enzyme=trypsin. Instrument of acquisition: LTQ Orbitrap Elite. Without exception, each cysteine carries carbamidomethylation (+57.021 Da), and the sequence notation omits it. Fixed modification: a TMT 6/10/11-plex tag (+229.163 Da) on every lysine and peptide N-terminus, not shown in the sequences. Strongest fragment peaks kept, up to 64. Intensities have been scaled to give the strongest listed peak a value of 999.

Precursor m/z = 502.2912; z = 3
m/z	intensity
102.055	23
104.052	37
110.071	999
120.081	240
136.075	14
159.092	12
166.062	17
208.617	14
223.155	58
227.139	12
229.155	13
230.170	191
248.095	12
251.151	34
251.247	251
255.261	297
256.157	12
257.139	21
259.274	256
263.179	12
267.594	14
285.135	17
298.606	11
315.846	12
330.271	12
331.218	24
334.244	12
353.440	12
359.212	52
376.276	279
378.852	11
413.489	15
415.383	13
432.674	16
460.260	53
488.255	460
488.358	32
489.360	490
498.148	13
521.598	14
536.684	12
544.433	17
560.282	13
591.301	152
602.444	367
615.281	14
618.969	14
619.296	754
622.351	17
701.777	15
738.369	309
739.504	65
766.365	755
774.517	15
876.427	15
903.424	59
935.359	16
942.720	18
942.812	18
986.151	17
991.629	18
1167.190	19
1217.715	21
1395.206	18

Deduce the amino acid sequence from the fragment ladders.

The precursor sits at m/z 502.2912 with charge 3+, so the neutral mass is 1503.852 Da.

y series, reading in from the C-terminus, initial value water plus a proton (19.018):
y1 376.276: +357.258 = K(+229.16)
y2 489.360: +113.084 = L/I
y3 602.444: +113.084 = L/I
y4 739.504: +137.060 = H
Subtracting the last y ion from MH+: 765.36 = a gap (residues unknown)

For the b series, read from the N-terminus and start from a proton (1.007):
b1 359.212: +358.205 = E with the terminal +229.16
b2 488.255: +129.043 = E
b3 619.296: +131.041 = M
b4 766.365: +147.069 = F
b5 903.424: +137.059 = H
Delta (MH+ - H2O - last b): 583.42 = a gap (residues unknown)

Calculated mass 1503.853 Da; matched peptide EEMFHLLK. Caveat: nothing in these steps tells L from I.

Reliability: secure, 99%
Assigned peaks:
y1+: 376.276
y2+: 489.360
y3+: 602.444
y4+: 739.504
b1+: 359.212
b2+: 488.255
b3+: 619.296
b4+: 766.365
b5+: 903.424
a1+: 331.218
a2+: 460.260
a3+: 591.301
a4+: 738.369
internal-HL-CO: 223.155
internal-HL: 251.151
internal-FH-CO: 257.139
internal-FH: 285.135
immonium E: 102.055
immonium M: 104.052
immonium H: 110.071
immonium F: 120.081
cleaved tag: 230.170